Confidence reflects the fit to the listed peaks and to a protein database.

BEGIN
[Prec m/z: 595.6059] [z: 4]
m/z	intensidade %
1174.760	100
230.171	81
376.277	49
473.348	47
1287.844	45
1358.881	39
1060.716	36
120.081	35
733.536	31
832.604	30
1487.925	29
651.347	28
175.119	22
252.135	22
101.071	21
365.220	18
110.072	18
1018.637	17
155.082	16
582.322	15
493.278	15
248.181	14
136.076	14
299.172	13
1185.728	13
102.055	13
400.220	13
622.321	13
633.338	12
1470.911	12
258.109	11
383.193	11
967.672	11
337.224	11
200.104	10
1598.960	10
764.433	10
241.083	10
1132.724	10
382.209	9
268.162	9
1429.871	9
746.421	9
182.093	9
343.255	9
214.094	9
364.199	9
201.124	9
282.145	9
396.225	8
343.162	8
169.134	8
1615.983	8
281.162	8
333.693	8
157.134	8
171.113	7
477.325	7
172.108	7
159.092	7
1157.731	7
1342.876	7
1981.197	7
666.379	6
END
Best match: QAVTPPGLQEAINDLVK[+229.1629]K[+229.1629], 0.99
Modifications: a TMT 6/10/11-plex tag on K17 and a TMT 6/10/11-plex tag on K18 | Calculated monoisotopic mass: 2378.3939 Da | Intensity explained: 73% | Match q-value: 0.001 | Protein: Phosphoacetylglucosamine mutase (PGM3, O95394) | Residues: 470-487 | Protein's organism: Homo sapiens | Observed mass: 2378.394 Da | Stretches of unproven order: Q1-A2, P5-G7
Explained peaks: {"y_1+": 376.277, "y_2+": 733.536, "y_3+": 832.604, "y_4++": 473.348, "y_5+": 1060.716, "y_6+": 1174.760, "y_7+": 1287.844, "y_8+": 1358.881, "y_9+": 1487.925, "y_10+": 1615.983, "b_2+": 200.104, "b_3+": 299.172, "b_4+": 400.220, "b_7+": 651.347, "b_8+": 764.433, "y_6-NH3+": 1157.731, "y_10-NH3+": 1598.960, "b_2-H2O+": 182.093, "b_3-H2O+": 281.162, "b_3-NH3+": 282.145, "b_4-H2O+": 382.209, "b_4-NH3+": 383.193, "b_7-H2O+": 633.338, "b_8-H2O+": 746.421, "a_1+": 101.071, "a_2+": 172.108, "internal PG": 155.082, "internal AV": 171.113, "internal VT": 201.124, "internal PPG": 252.135, "internal QE": 258.109, "internal IND": 343.162, "internal PPGL": 365.220, "internal PGLQ": 396.225, "internal PPGLQ": 493.278, "internal PPGLQE": 622.321, "imm E": 102.055, "intact tag": 230.171}

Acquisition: Biological source: Homo sapiens. Sample conditions: strain: iPSC line with NKX2-1 GFP and SFTPC tdTomato reporters; material: iPSC-derived alveolar epithelial type 2 cells; genotype: doxycycline-inducible KRAS G12D in AAVS1; extract: whole proteome; tmt mix: doxycycline vs vehicle. The digest was prepared with trypsin. The data come from Q Exactive HF-X. Multiply charged fragments may be listed at their singly charged m/z, since the data were charge-deconvoluted.